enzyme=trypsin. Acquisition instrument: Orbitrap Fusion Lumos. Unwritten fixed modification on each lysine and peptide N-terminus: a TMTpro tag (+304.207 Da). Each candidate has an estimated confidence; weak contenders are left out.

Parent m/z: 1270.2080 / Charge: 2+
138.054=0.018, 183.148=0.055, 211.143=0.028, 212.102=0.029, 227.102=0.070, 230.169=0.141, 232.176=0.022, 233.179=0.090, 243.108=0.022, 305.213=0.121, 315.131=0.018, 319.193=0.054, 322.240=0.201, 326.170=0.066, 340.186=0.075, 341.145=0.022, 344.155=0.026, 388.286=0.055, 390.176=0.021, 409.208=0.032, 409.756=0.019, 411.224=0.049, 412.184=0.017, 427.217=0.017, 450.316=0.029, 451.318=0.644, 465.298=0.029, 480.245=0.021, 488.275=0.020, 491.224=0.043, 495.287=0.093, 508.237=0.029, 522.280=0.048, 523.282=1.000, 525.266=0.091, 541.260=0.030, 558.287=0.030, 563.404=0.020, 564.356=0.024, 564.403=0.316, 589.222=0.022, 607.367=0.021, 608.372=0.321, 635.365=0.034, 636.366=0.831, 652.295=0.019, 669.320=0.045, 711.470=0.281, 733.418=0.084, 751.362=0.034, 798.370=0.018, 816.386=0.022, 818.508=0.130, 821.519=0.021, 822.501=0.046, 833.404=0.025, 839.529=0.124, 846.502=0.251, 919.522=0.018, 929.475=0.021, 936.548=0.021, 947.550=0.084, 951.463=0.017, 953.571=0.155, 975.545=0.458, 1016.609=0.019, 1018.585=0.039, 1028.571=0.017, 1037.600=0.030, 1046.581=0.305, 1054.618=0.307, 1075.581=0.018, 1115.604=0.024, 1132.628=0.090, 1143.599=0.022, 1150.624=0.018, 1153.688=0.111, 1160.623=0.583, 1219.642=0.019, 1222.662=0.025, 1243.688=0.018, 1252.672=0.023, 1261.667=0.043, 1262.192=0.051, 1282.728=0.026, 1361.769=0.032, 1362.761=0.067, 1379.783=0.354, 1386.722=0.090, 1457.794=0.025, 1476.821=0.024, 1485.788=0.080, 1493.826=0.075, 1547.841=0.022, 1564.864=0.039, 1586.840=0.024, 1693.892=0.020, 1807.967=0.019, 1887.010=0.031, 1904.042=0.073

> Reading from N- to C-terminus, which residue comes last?
K, that is, lysine.

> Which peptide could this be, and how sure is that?
  W(+31.99)LPLEANPEVTNQFLK [good, 90%]

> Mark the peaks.
451.318 -> y1, 564.403 -> y2, 711.470 -> y3, 839.529 -> y4, 953.571 -> y5, 1054.618 -> y6, 1153.688 -> y7, 1282.728 -> y8, 1379.783 -> y9, 1493.826 -> y10, 1564.864 -> y11, 1693.892 -> y12, 1904.042 -> y14, 523.282 -> b1, 636.366 -> b2, 733.418 -> b3, 846.502 -> b4, 975.545 -> b5, 1046.581 -> b6, 1160.623 -> b7, 1386.722 -> b9, 1485.788 -> b10, 1586.840 -> b11, 821.519 -> y4-H2O, 822.501 -> y4-NH3, 936.548 -> y5-NH3, 1037.600 -> y6-NH3, 1361.769 -> y9-H2O, 1362.761 -> y9-NH3, 1547.841 -> y11-NH3, 1887.010 -> y14-NH3, 1028.571 -> b6-H2O, 1143.599 -> b7-NH3, 495.287 -> a1, 608.372 -> a2, 818.508 -> a4, 947.550 -> a5, 1018.585 -> a6, 1132.628 -> a7, 1457.794 -> a10, 183.148 -> int(LP-CO), 211.143 -> int(LP), 212.102 -> int(NP), 227.102 -> int(PE), 243.108 -> int(NQ), 315.131 -> int(EAN), 326.170 -> int(PEV), 340.186 -> int(PLE), 341.145 -> int(NPE), 344.155 -> int(TNQ), 390.176 -> int(NQF), 411.224 -> int(PLEA), 412.184 -> int(EANP), 427.217 -> int(PEVT), 491.224 -> int(TNQF), 525.266 -> int(PLEAN), 541.260 -> int(PEVTN), 669.320 -> int(PEVTNQ), 305.213 -> cleaved tag